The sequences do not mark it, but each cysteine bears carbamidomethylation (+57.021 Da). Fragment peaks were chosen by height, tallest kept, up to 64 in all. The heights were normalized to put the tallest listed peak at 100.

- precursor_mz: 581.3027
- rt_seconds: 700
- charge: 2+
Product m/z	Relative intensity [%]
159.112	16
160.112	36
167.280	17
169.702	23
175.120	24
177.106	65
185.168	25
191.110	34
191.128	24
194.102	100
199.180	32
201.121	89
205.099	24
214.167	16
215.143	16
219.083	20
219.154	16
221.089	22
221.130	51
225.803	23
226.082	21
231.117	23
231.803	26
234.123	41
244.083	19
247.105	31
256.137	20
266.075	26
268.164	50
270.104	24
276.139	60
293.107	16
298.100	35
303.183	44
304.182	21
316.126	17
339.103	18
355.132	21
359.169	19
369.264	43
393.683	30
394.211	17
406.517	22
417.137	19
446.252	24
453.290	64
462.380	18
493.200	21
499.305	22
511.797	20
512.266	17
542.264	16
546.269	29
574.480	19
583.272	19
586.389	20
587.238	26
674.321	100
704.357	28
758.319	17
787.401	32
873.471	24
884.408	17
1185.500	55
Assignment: AGFVLQQDQR - 0.99
Precursor error: -2.6 ppm | Backbone bonds with an ion: 6 of 9 | Order not shown by the fragments: A1-F3, Q7-D8
Annotated peaks:
y1	175.120
b3	276.139
y2	303.183
y6++	394.211
y4	546.269
y5	674.321
y6	787.401

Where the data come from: For digestion, trypsin was used.